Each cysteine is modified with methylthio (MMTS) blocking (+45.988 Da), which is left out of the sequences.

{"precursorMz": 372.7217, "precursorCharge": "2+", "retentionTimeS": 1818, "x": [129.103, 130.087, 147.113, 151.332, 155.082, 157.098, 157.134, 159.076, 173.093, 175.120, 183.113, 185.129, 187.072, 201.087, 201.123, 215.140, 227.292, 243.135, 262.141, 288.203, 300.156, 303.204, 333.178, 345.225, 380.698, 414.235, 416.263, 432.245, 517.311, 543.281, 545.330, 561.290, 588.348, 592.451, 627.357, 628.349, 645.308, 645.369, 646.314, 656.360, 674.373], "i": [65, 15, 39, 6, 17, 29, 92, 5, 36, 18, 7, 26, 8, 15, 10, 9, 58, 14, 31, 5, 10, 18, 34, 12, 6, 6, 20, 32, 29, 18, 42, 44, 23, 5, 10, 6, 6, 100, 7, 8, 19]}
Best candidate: VGATAGLR
Estimated probability: 0.99
Modified residues: none | Molecular formula: C31H57N11O10 | Calculated mass: 743.4290 Da | Cleavages seen: 7 of 7 | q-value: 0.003 | Precursor neutral mass: 743.429 Da | Residues whose order the peaks leave open: none
Ions assigned:
mz,ion
175.120,y1
288.203,y2
345.225,y3
416.263,y4
517.311,y5
588.348,y6
645.369,y7
157.098,b2
627.357,y7-H2O
628.349,y7-NH3
129.103,a2

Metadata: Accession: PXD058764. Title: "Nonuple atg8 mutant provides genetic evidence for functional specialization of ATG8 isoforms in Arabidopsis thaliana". Organism of origin: Arabidopsis thaliana. Recorded for this sample: strain: Col-0; material: seedlings, 7-day-old; extract: streptavidin pull-down of biotinylated proteins, on-bead trypsin digest. Protein digestion was performed with trypsin. The mass spectrometer used was Orbitrap Exploris 480, with HCD as the fragmentation method.